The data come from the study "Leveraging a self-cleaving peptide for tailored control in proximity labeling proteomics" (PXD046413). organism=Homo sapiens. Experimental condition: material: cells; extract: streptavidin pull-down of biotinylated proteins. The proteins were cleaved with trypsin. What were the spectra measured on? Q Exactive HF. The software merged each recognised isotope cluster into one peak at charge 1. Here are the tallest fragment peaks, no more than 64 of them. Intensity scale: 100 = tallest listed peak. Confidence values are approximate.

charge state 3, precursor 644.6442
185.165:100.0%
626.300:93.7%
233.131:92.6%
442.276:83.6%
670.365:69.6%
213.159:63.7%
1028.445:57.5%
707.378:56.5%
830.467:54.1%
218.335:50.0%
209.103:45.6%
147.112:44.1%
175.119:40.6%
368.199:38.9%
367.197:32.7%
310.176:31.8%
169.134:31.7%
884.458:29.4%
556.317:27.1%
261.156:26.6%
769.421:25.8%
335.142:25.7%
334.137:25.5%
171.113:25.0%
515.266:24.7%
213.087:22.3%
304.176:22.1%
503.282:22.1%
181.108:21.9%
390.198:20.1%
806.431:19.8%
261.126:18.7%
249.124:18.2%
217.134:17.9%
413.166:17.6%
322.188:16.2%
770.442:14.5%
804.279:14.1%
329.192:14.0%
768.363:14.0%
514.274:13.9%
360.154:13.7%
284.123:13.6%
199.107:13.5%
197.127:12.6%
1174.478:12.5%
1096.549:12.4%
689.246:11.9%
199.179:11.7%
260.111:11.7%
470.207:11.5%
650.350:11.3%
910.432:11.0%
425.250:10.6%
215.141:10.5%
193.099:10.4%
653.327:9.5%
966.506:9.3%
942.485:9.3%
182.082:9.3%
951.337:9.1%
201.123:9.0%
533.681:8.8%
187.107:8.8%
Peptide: VIFPDAEM[Oxidation]EDVNNPGLR (90%)
Modifications: oxidation on M8
Calculated mass: 1930.9095 Da
Precursor mass error: +0.7 ppm
Matched intensity: 28%
Cleavages seen: 6 of 16
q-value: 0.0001
Source protein: Mitochondrial tRNA methylthiotransferase CDK5RAP1 (CDK5RAP1, Q96SZ6)
Location: 547-563
Taxon: Homo sapiens
Neutral mass: 1930.911 Da
Fragment annotation:
185.165:100.0% [a2]
626.300:93.7% [unknown]
233.131:92.6% [unknown]
442.276:83.6% [y4]
670.365:69.6% [y6]
213.159:63.7% [b2]
1028.445:57.5% [unknown]
707.378:56.5% [unknown]
830.467:54.1% [unknown]
218.335:50.0% [unknown]
209.103:45.6% [unknown]
147.112:44.1% [unknown]
175.119:40.6% [y1]
368.199:38.9% [unknown]
367.197:32.7% [unknown]
310.176:31.8% [unknown]
169.134:31.7% [unknown]
884.458:29.4% [y8]
556.317:27.1% [y5]
261.156:26.6% [unknown]
769.421:25.8% [unknown]
335.142:25.7% [unknown]
334.137:25.5% [unknown]
171.113:25.0% [unknown]
515.266:24.7% [unknown]
213.087:22.3% [unknown]
304.176:22.1% [unknown]
503.282:22.1% [unknown]
181.108:21.9% [unknown]
390.198:20.1% [unknown]
806.431:19.8% [unknown]
261.126:18.7% [unknown]
249.124:18.2% [unknown]
217.134:17.9% [unknown]
413.166:17.6% [int. PDAE]
322.188:16.2% [unknown]
770.442:14.5% [unknown]
804.279:14.1% [unknown]
329.192:14.0% [unknown]
768.363:14.0% [unknown]
514.274:13.9% [unknown]
360.154:13.7% [int. FPD]
284.123:13.6% [int. PDA]
199.107:13.5% [unknown]
197.127:12.6% [unknown]
1174.478:12.5% [unknown]
1096.549:12.4% [unknown]
689.246:11.9% [int. PDAEM[Oxidation]E]
199.179:11.7% [unknown]
260.111:11.7% [unknown]
470.207:11.5% [unknown]
650.350:11.3% [unknown]
910.432:11.0% [unknown]
425.250:10.6% [y4-NH3]
215.141:10.5% [unknown]
193.099:10.4% [unknown]
653.327:9.5% [unknown]
966.506:9.3% [unknown]
942.485:9.3% [unknown]
182.082:9.3% [unknown]
951.337:9.1% [unknown]
201.123:9.0% [unknown]
533.681:8.8% [unknown]
187.107:8.8% [unknown]